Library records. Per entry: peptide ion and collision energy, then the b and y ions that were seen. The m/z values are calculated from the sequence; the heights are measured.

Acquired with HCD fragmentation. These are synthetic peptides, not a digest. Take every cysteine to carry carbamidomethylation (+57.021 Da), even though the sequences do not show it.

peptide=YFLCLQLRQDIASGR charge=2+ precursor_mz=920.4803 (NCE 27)
175.119   15.9 "y1"
232.140   5.9 "y2"
311.139   14.5 "b2"
390.210   6.1 "y4"
424.223   4.6 "b3"
503.294   100.0 "y5"
746.379   7.6 "y7"
902.480   7.0 "y8"
1094.582   5.1 "b8"
1337.667   99.4 "b10"
1521.788   5.7 "b12"
1665.842   5.9 "b14"

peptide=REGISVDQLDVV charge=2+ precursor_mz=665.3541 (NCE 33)
118.086   4.8 "y1"
217.155   22.1 "y2"
286.151   2.6 "b2"
321.682   1.8 "b6^2+"
332.182   0.5 "y3"
379.196   12.5 "b7^2+"
443.225   8.6 "b8^2+"
445.266   0.8 "y4"
456.257   24.4 "b4"
499.767   6.9 "b9^2+"
543.289   17.0 "b5"
557.280   5.9 "b10^2+"
642.357   46.3 "b6"
757.384   40.2 "b7"
885.442   50.7 "b8"
998.527   12.8 "b9"
1113.553   100.0 "b10"
1212.622   4.2 "b11"

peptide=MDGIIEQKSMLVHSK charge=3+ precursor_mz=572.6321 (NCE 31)
147.113   74.4 "y1"
234.145   25.9 "y2"
247.075   47.7 "b2"
304.096   30.6 "b3"
465.265   8.3 "y8^2+"
470.272   13.2 "y4"
529.295   10.9 "y9^2+"
530.264   9.9 "b5"
583.356   15.6 "y5"
593.816   18.6 "y10^2+"
650.358   91.9 "y11^2+"
706.900   10.8 "y12^2+"
714.397   14.9 "y6"
735.411   82.2 "y13^2+"
785.392   10.5 "b14^2+"
792.924   100.0 "y14^2+"
801.429   47.6 "y7"
929.524   16.9 "y8"
1002.492   7.5 "b9"
1057.582   10.9 "y9"
1186.625   13.0 "y10"

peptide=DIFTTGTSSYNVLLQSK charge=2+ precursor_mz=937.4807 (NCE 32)
147.113   14.3 "y1"
229.118   100.0 "b2"
234.145   57.9 "y2"
362.203   53.3 "y3"
376.187   31.2 "b3"
475.287   64.1 "y4"
477.234   22.0 "b4"
588.372   64.3 "y5"
687.440   23.7 "y6"
801.483   40.3 "y7"
964.546   34.8 "y8"
1051.578   47.9 "y9"
1138.610   55.8 "y10"
1239.658   25.3 "y11"
1286.590   11.1 "b12"
1296.679   91.7 "y12"
1397.727   66.8 "y13"
1498.775   35.5 "y14"

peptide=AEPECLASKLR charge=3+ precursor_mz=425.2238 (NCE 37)
175.119   47.0 "y1"
201.087   34.1 "b2"
208.653   1.2 "y3^2+"
252.169   5.5 "y4^2+"
287.687   4.9 "y5^2+"
288.203   25.3 "y2"
344.229   5.6 "y6^2+"
416.298   18.4 "y3"
424.245   12.7 "y7^2+"
488.766   6.2 "y8^2+"
503.330   72.6 "y4"
537.292   8.6 "y9^2+"
574.367   100.0 "y5"
687.451   55.0 "y6"
847.482   64.8 "y7"
976.524   38.0 "y8"

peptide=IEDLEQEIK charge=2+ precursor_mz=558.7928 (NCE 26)
147.113   5.5 "y1"
243.134   44.7 "b2"
260.197   4.2 "y2"
358.161   14.3 "b3"
380.216   0.6 "y6^2+"
389.239   2.1 "y3"
437.729   0.6 "y7^2+"
471.245   1.7 "b4"
502.251   1.5 "y8^2+"
517.298   6.5 "y4"
600.288   1.4 "b5"
646.341   15.2 "y5"
728.346   2.2 "b6"
759.425   12.5 "y6"
857.389   4.0 "b7"
874.452   100.0 "y7"
970.473   1.2 "b8"
1003.494   37.8 "y8"

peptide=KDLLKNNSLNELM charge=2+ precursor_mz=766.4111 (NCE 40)
150.058   79.0 "y1"
244.129   100.0 "b2"
263.142   48.8 "y2"
357.213   82.6 "b3"
413.743   5.1 "b7^2+"
457.259   9.9 "b8^2+"
470.297   69.6 "b4"
570.822   9.4 "b10^2+"
598.392   28.4 "b5"
635.344   9.4 "b11^2+"
712.435   6.0 "b6"
826.478   8.5 "b7"
913.510   15.2 "b8"
1026.594   13.4 "b9"
1062.525   3.3 "y9"
1140.637   5.3 "b10"

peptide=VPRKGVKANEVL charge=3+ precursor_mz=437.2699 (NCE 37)
132.102   91.4 "y1"
197.128   3.6 "b2"
231.170   6.2 "y2"
353.230   9.3 "b3"
383.258   12.0 "b7^2+"
418.777   15.2 "b8^2+"
475.798   29.9 "b9^2+"
479.290   2.2 "y9^2+"
481.325   6.2 "b4"
538.346   13.4 "b5"
540.320   100.0 "b10^2+"
589.854   6.7 "b11^2+"
637.414   21.9 "b6"
673.388   17.3 "y6"
765.509   26.1 "b7"
836.547   13.0 "b8"
950.589   4.4 "b9"
1079.632   6.7 "b10"

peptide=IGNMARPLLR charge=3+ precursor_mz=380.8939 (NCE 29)
171.113   2.4 "b2"
175.119   10.6 "y1"
249.674   0.8 "y4^2+"
288.203   0.7 "y2"
363.243   2.2 "y6^2+"
428.763   3.4 "y7^2+"
485.784   14.7 "y8^2+"
498.340   10.3 "y4"
514.295   100.0 "y9^2+"
740.387   1.2 "b7"
853.471   4.2 "b8"

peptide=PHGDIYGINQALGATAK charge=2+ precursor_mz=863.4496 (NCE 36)
147.113   22.9 "y1"
218.150   21.4 "y2"
235.119   100.0 "b2"
292.140   7.5 "b3"
319.198   22.3 "y3"
390.235   8.7 "y4"
407.167   27.7 "b4"
447.256   44.1 "y5"
520.251   18.9 "b5"
548.265   8.5 "b10^2+"
560.340   29.3 "y6"
583.783   7.6 "b11^2+"
631.377   10.1 "y7"
683.315   11.3 "b6"
740.336   11.5 "b7"
759.436   4.0 "y8"
814.923   9.4 "y16^2+"
853.420   14.6 "b8"
873.479   21.0 "y9"
967.463   3.3 "b9"
1043.584   24.4 "y11"
1166.559   12.8 "b11"
1206.648   11.8 "y12"
1491.780   8.7 "y15"